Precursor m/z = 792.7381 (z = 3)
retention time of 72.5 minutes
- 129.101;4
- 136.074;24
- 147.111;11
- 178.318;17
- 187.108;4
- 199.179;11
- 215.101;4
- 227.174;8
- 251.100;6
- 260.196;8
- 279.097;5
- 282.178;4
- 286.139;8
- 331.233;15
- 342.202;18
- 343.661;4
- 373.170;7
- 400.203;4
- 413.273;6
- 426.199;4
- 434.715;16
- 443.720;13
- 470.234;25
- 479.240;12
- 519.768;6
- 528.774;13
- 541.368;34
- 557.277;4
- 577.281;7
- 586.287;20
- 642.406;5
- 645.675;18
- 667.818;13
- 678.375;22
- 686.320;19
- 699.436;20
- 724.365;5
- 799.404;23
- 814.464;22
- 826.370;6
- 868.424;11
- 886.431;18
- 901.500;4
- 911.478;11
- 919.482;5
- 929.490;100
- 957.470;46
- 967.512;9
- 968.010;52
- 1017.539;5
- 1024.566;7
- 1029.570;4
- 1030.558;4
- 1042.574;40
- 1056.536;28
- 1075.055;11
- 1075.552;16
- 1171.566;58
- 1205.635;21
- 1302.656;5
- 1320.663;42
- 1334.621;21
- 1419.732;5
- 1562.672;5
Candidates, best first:
1. RQGTNELSAVDYLDDGTPIALK (confidence 99%)
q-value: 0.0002
Order not fixed by the main ion series: R1-N5, G16-T17, P18-I19
Annotation: 129.10 = y1-H2O, 136.07 = imm(Y), 147.11 = y1, 187.11 = int. VD-CO, 215.10 = int. VD, 251.10 = int. DY-CO, 260.20 = y2, 279.10 = int. DY, 282.18 = int. PIA, 286.14 = int. AVD, 331.23 = y3, 343.66 = b6++, 373.17 = int. SAVD, 400.20 = b7++, 434.72 = b8-H2O++, 443.72 = b8++, 470.23 = b9-H2O++, 479.24 = b9++, 519.77 = b10-H2O++, 528.77 = b10++, 541.37 = y5, 557.28 = b5, 577.28 = b11-H2O++, 586.29 = b11++, 667.82 = b12++, 686.32 = b6, 699.44 = y7, 724.37 = b13++, 799.40 = b7, 814.46 = y8, 868.42 = b8-H2O, 886.43 = b8, 911.48 = y9-H2O, 929.49 = y9, 957.47 = b9, 1024.57 = y10-H2O, 1042.57 = y10, 1056.54 = b10, 1171.57 = b11, 1205.64 = y11, 1302.66 = y12-H2O, 1320.66 = y12, 1334.62 = b12, 1419.73 = y13

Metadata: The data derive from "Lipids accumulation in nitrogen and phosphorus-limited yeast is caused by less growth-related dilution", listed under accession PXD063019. The study covers Yarrowia lipolytica and Rhodotorula toruloides. Sample details: strain: IFO0880; material: cells; method: label-free data-dependent acquisition, Orbitrap Fusion Lumos. The peptides come from proteins digested with trypsin. The fragmentation method was HCD.